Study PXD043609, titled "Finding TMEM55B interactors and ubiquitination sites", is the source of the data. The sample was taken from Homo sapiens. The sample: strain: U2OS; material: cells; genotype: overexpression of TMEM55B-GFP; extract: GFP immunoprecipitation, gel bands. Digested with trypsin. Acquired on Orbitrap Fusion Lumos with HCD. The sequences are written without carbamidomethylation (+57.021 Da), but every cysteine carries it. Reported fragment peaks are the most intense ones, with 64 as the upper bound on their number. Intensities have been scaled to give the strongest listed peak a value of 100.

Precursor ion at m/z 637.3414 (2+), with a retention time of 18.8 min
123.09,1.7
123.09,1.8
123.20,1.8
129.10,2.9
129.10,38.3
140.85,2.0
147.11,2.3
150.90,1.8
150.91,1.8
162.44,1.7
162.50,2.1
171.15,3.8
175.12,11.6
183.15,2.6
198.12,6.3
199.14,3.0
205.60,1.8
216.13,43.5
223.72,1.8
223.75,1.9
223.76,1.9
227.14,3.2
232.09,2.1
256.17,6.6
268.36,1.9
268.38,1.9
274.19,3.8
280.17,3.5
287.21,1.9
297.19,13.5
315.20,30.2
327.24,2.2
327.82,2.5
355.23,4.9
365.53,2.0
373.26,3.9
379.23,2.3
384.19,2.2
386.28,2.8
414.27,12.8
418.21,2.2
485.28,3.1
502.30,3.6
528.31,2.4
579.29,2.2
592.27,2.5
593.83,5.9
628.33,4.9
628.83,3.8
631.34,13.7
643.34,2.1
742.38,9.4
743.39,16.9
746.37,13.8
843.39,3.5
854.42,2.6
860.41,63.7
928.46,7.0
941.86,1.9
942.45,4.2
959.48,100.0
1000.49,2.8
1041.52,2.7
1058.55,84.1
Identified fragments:
175.12 y1
274.19 y2
373.26 y3
502.30 y4
631.34 y5
746.37 y6
860.41 y7
959.48 y8
1058.55 y9
593.83 y10^2
216.13 b2
315.20 b3
414.27 b4
528.31 b5
643.34 b6
1000.49 b9
843.39 y7-NH3
942.45 y8-NH3
1041.52 y9-NH3
198.12 b2-H2O
297.19 b3-H2O
287.21 a3
386.28 a4
628.33 p-H2O^2
628.83 p-NH3^2
171.15 int. VV-CO
199.14 int. VV
327.24 int. KVV
Best match: SKVVNDEEVVR
Match confidence: 0.99
Mods: none | Monoisotopic mass: 1272.6674 Da | Precursor error: +0.7 ppm | Share of listed intensity explained: 75% | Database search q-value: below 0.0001 | Taxon: Homo sapiens | Observed mass: 1272.668 Da | Order not shown by the fragments: none